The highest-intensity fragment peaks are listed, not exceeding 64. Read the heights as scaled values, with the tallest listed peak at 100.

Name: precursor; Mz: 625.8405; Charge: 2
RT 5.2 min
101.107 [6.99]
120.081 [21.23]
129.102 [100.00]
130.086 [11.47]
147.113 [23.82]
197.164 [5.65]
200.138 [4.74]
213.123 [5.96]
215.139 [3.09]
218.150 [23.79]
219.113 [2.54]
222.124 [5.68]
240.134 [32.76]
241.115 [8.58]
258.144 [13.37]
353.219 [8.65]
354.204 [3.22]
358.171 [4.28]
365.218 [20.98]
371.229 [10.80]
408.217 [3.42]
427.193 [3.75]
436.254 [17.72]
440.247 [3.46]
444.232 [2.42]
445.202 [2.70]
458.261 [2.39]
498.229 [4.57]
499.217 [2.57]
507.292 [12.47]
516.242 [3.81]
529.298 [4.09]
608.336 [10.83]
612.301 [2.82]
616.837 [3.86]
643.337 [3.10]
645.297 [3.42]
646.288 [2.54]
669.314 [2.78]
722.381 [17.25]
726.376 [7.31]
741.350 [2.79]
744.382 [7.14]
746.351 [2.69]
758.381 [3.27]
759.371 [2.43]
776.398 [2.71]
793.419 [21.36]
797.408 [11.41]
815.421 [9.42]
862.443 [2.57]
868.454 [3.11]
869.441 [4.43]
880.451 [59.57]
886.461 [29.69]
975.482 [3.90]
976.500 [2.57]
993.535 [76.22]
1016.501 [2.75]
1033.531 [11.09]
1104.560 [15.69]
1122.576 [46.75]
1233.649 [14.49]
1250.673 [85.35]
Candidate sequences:
1. KELSANTAAFAK	very strong, 99%
Molecular formula: C55H91N15O18; Monoisotopic mass: 1249.6667 Da; Precursor mass error: -0.2 ppm; Explained intensity: 91%; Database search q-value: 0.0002; Measured neutral mass: 1249.666 Da; Residues whose order the peaks leave open: none
Identified fragments: a_1 at 101.107 | immonium F at 120.081 | y_1-H2O at 129.102 | y_1-NH3 at 130.086 | y_1 at 147.113 | y_2-H2O at 200.138 | y_2 at 218.150 | internal-AF at 219.113 | b_2-H2O at 240.134 | b_2-NH3 at 241.115 | b_2 at 258.144 | b_3-H2O at 353.219 | b_3-NH3 at 354.204 | internal-ANTA at 358.171 | y_3 at 365.218 | b_3 at 371.229 | b_8++ at 408.217 | y_4 at 436.254 | b_4-H2O at 440.247 | b_4 at 458.261 | y_5 at 507.292 | b_5 at 529.298 | y_6 at 608.336 | prec-H2O++ at 616.837 | b_6 at 643.337 | y_7 at 722.381 | b_7-H2O at 726.376 | b_7 at 744.382 | y_8-NH3 at 776.398 | y_8 at 793.419 | b_8-H2O at 797.408 | b_8 at 815.421 | y_9-H2O at 862.443 | b_9-H2O at 868.454 | b_9-NH3 at 869.441 | y_9 at 880.451 | b_9 at 886.461 | y_10-NH3 at 976.500 | y_10 at 993.535 | b_10-NH3 at 1016.501 | b_10 at 1033.531 | b_11 at 1104.560 | y_11 at 1122.576 | prec at 1250.673

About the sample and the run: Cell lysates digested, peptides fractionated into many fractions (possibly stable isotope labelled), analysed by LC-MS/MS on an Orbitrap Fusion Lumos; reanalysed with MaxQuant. Conditions of this sample: material: cells. Peptides were generated by digestion with trypsin. The instrument was Orbitrap Fusion Lumos.